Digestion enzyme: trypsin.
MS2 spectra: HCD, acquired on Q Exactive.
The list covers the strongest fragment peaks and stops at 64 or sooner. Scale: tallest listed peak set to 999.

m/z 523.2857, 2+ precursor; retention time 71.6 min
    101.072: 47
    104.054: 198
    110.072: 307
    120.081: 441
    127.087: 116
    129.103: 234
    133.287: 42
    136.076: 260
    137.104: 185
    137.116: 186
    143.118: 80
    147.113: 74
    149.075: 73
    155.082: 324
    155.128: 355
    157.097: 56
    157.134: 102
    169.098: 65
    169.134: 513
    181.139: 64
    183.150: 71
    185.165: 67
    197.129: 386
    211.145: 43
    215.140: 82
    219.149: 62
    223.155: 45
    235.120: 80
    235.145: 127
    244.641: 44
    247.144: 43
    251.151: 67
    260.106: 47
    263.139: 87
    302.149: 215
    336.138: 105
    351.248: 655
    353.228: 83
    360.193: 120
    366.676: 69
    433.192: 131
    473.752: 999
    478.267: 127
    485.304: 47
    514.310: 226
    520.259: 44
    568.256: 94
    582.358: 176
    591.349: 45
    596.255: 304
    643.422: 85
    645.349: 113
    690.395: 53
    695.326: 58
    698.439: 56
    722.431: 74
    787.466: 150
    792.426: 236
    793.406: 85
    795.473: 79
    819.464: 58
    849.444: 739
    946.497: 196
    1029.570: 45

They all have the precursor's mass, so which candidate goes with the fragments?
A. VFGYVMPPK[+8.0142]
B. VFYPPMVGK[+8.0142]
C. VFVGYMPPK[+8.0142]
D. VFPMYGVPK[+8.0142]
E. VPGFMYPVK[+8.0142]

E, that is, VPGFMYPVK[+8.0142]. Counting the matched b and y ions gives 4 for A, 4 for B, 4 for C, 6 for D and 10 for E.

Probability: 99%
Matched peaks: 104.054 is immonium M; 120.081 is immonium F; 127.087 is internal PG-CO; 136.076 is immonium Y; 137.116 is y1-H2O; 155.082 is internal PG; 155.128 is y1; 169.134 is a2; 197.129 is b2; 302.149 is internal PGF; 336.138 is internal GFM; 351.248 is y3; 360.193 is internal YPV; 433.192 is internal PGFM; 473.752 is y8 2+; 514.310 is y4; 596.255 is internal PGFMY; 645.349 is y5; 695.326 is b6; 792.426 is y6; 849.444 is y7; 946.497 is y8